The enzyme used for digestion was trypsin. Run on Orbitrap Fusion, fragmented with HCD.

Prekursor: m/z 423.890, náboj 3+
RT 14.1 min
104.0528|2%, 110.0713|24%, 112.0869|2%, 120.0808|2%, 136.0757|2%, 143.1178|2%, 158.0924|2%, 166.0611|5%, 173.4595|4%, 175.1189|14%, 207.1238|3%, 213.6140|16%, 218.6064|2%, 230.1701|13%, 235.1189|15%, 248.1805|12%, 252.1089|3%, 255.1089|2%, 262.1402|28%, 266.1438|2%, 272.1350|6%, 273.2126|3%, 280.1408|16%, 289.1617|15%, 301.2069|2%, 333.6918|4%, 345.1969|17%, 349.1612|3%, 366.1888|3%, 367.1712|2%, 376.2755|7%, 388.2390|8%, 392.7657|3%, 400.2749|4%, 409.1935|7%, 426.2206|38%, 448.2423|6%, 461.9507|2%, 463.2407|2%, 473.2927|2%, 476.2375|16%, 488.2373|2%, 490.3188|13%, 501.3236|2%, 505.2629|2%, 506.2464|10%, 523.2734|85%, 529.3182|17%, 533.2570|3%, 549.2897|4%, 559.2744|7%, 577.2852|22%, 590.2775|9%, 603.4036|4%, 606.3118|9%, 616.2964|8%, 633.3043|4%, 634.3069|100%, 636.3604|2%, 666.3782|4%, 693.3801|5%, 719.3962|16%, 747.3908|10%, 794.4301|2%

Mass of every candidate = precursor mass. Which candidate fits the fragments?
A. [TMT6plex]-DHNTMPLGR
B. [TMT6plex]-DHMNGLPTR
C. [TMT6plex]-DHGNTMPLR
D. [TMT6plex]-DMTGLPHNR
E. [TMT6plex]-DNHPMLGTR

Best fit: D

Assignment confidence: near certain, 99%
Peak assignments:
104.0528  imm M
110.0713  imm H
112.0869  imm R-NH3
158.0924  y1-NH3
175.1189  y1
207.1238  PH-CO internal
213.6140  y3(2+)
230.1701  intact tag
235.1189  PH internal
252.1089  HN internal
262.1402  y4(2+)
272.1350  y2-NH3
289.1617  y2
345.1969  b1
349.1612  PHN internal
409.1935  y3-NH3
426.2206  y3
448.2423  a2
463.2407  y8(2+)
476.2375  b2
505.2629  y4-H2O
506.2464  y4-NH3
523.2734  y4
549.2897  a3
559.2744  b3-H2O
577.2852  b3
606.3118  a4
616.2964  b4-H2O
634.3069  b4
636.3604  y5
693.3801  y6
719.3962  a5
747.3908  b5
794.4301  y7